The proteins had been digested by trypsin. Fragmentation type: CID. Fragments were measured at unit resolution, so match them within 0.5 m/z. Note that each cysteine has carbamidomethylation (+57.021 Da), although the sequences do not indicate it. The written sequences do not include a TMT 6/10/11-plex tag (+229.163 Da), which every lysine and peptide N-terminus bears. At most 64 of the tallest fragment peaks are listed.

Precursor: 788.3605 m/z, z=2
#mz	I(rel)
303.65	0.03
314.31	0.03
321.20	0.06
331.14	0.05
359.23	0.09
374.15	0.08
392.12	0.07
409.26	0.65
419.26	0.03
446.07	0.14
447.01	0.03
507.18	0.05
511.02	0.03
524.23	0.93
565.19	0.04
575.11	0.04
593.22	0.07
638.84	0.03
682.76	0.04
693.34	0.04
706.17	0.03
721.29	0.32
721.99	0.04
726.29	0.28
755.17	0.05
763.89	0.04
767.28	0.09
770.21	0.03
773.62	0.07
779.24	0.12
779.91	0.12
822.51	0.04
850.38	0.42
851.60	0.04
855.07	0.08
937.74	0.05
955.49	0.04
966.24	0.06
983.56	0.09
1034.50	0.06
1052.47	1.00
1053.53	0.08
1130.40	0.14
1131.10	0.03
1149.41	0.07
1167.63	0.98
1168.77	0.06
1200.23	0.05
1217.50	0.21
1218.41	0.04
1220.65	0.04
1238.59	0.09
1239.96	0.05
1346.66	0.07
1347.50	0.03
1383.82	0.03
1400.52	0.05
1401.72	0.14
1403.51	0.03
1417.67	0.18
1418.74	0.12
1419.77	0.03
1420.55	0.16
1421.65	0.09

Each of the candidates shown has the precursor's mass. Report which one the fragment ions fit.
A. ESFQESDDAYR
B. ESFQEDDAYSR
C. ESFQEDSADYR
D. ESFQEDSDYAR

A, which is ESFQESDDAYR. Series b and y, matched ions: 18 for A, 11 for B, 14 for C and 15 for D.

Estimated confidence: firm
Marked peaks: 321.20: y2-NH3, 331.14: a1, 359.23: b1, 392.12: y3-NH3, 409.26: y3, 446.07: b2, 447.01: b2 iso1, 507.18: y4-NH3, 524.23: y4, 565.19: a3, 593.22: b3, 693.34: a4, 721.29: b4, 726.29: y6, 779.24: p-H2O++, 822.51: a5, 850.38: b5, 983.56: y8, 1034.50: b7-H2O, 1052.47: b7, 1053.53: b7 iso1, 1130.40: y9, 1149.41: b8-H2O, 1167.63: b8, 1168.77: b8 iso1, 1217.50: y10, 1218.41: y10 iso1, 1220.65: b9-H2O, 1238.59: b9, 1401.72: b10